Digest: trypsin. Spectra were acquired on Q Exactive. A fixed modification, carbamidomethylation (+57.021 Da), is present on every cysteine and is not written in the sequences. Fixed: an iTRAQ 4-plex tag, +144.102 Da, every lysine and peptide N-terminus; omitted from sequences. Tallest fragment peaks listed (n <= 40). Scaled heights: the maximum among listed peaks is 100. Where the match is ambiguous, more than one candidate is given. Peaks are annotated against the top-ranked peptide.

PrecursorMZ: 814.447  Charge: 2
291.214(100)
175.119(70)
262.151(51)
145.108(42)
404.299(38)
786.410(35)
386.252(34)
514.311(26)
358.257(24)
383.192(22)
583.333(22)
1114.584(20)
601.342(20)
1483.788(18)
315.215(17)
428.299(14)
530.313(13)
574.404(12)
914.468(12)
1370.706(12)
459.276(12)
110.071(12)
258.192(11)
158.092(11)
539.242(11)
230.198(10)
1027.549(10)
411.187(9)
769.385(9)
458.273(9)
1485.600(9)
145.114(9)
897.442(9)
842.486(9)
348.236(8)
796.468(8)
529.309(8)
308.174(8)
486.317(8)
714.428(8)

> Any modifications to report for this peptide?
No modifications to list.

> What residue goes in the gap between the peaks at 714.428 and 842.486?
Gap 128.058: glutamine (Q), residue mass 128.059.

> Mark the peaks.
175.119 → y1
145.108 → cleaved tag
786.410 → y7
386.252 → b3
514.311 → b4
358.257 → a3
583.333 → b5-H2O
1114.584 → y10
601.342 → b5
315.215 → b2
914.468 → y8
1370.706 → y13
258.192 → b1
158.092 → y1-NH3
230.198 → a1
1027.549 → y9
769.385 → y7-NH3
897.442 → y8-NH3
842.486 → b7
486.317 → a4
714.428 → b6

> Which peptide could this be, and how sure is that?
1. LGAQSIQPTANLDR	0.99

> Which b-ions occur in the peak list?
b1, b2, b3, b4, b5, b6 and b7.

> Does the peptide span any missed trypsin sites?
Zero missed sites.

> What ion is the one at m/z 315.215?
Ion: b2. m/z: 315.215. Corresponds to the first 2 residues (LG), charge 1+.